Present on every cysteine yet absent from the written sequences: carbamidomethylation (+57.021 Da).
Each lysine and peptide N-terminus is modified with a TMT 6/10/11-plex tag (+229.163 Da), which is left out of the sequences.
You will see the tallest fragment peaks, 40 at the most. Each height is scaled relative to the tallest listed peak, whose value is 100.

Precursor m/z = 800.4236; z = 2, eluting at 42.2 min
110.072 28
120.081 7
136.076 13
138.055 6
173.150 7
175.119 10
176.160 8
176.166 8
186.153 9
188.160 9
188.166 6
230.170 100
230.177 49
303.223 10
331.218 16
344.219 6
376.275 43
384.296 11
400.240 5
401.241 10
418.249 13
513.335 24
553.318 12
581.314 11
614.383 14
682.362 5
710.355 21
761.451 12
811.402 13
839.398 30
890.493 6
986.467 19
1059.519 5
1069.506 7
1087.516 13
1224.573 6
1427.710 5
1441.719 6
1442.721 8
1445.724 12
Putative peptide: TSYEEFTHK
Estimated probability: 99%
Mods: only the fixed ones
Precursor error: -1.2 ppm
Bond coverage: 8 of 8
Protein match: Pre-mRNA-processing-splicing factor 8 (PRPF8, Q6P2Q9)
Organism: Homo sapiens
Matched peaks: {"immonium H": 110.07, "immonium F": 120.08, "immonium Y": 136.08, "whole tag": 230.17, "a1": 303.22, "b1": 331.22, "y1": 376.28, "b2-18": 400.24, "b2": 418.25, "y2": 513.34, "a3": 553.32, "b3": 581.31, "y3": 614.38, "a4": 682.36, "b4": 710.36, "y4": 761.45, "a5": 811.40, "b5": 839.40, "y5": 890.49, "b6": 986.47, "a7": 1059.52, "b7-18": 1069.51, "b7": 1087.52, "b8": 1224.57}

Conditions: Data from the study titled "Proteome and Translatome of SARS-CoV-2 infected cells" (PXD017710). The origin of the sample is Homo sapiens. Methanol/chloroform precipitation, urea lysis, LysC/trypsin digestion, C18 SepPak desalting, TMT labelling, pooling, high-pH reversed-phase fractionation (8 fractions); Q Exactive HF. Enzyme: trypsin. Measured on Q Exactive HF (HCD).